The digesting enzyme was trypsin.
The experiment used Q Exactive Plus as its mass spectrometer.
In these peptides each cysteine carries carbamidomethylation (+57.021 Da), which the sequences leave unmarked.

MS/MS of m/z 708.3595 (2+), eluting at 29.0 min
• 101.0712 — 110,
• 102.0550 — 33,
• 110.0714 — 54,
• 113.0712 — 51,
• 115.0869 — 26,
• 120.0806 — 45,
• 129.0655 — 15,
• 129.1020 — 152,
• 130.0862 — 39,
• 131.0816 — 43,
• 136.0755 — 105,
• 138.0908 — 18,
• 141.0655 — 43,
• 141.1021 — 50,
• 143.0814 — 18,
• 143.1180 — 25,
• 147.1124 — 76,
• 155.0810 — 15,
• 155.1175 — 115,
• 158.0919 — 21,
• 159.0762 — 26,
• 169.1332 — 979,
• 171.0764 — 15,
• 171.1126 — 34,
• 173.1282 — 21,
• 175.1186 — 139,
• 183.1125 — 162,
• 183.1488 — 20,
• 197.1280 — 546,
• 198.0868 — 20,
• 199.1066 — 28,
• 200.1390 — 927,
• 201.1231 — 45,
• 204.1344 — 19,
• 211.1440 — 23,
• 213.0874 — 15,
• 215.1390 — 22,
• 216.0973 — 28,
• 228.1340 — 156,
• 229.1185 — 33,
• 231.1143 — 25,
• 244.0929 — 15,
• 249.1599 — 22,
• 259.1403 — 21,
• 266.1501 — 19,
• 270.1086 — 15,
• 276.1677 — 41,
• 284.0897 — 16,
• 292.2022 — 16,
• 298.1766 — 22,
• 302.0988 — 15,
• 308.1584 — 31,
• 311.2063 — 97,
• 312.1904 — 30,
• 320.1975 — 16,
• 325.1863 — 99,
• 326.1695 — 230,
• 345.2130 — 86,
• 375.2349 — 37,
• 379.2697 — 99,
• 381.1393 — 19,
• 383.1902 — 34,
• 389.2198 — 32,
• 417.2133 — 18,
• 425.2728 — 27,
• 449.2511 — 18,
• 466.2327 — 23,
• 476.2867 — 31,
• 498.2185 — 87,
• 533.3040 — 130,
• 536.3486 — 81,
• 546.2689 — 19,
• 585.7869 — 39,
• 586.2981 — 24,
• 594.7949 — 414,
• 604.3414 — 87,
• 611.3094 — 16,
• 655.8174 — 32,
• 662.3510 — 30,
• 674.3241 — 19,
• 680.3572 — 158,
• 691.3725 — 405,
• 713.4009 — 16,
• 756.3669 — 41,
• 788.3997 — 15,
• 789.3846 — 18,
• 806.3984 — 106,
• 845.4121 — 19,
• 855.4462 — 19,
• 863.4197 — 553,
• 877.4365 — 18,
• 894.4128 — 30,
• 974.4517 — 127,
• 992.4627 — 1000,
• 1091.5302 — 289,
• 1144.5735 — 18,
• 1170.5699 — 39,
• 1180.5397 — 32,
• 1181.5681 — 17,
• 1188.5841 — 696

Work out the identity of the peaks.
internal AG-28 = 101.0712 | E immonium = 102.0550 | internal AG = 129.0655 | internal SA-28 = 131.0816 | internal SA-18 = 141.0655 | y1-17 = 158.0919 | internal SA = 159.0762 | internal PV-28 = 169.1332 | internal TV-28 = 173.1282 | y1 = 175.1186 | internal TV-18 = 183.1125 | internal LP-28 = 183.1488 | internal PV = 197.1280 | internal SAG-18 = 198.0868 | a2 = 200.1390 | internal TV = 201.1231 | internal LP = 211.1440 | internal SAG = 216.0973 | b2 = 228.1340 | internal VE = 229.1185 | y2-17 = 259.1403 | y2 = 276.1677 | internal EGD-18 = 284.0897 | internal EGD = 302.0988 | b3-17 = 308.1584 | b3 = 325.1863 | internal PVE = 326.1695 | y3 = 375.2349 | internal PVEG = 383.1902 | y4 = 476.2867 | internal PVEGD = 498.2185 | y5 = 533.3040 | y11(2+) = 546.2689 | y12-18(2+) = 585.7869 | y12(2+) = 594.7949 | y6 = 604.3414 | y7 = 691.3725 | y8 = 806.3984 | y9-18 = 845.4121 | y9 = 863.4197 | y10-18 = 974.4517 | y10 = 992.4627 | y11 = 1091.5302 | y12-18 = 1170.5699 | y12 = 1188.5841

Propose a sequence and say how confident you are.
- NLPVEGDSAGTVTR: high

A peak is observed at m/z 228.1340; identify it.
The identity of the m/z 228.1340 peak is b2: the first 2 residues (NL), charge 1+.

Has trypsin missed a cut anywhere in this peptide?
No missed cleavages.

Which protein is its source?
peptidylprolyl isomerase (PTTT1_LOCUS20880, A0A8J9S4F8), residues 79 to 92.